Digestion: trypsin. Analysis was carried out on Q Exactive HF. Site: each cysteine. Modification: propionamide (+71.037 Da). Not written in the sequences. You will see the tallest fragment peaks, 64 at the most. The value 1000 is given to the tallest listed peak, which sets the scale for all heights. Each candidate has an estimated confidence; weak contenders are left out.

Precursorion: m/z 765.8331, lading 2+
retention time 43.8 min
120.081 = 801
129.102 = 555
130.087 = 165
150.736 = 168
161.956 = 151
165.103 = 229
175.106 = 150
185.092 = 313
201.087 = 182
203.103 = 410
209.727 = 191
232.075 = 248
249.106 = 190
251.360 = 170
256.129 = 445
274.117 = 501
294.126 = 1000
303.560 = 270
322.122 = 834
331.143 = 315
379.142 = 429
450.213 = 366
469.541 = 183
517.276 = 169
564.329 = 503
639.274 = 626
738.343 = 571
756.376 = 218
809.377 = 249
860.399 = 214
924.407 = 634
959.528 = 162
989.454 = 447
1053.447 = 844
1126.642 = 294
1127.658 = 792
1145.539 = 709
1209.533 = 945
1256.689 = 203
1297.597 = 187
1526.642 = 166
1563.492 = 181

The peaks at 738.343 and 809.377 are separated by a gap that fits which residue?
Peak-to-peak difference 71.034; matches alanine (A), residue mass 71.037.

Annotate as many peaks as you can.
| m/z | ion |
|---|---|
| 639.274 | y5 |
| 738.343 | y6 +V |
| 809.377 | y7 +A |
| 924.407 | y8 +D |
| 1053.447 | y9 +E |
| 1209.533 | y11 +GV |
| 322.122 | b2 +FC |
| 379.142 | b3 +G |
| 989.454 | y9-CH4SO |
| 1145.539 | y11-CH4SO |
| 294.126 | a2 |
| 232.075 | CG internal |
| 331.143 | CGV internal |
| 120.081 | F immonium |

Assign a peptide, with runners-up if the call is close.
{"FCGVEDAVSEM(+15.99)TR": 0.99}

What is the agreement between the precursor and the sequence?
Computed m/z 765.8318, giving +1.7 ppm error.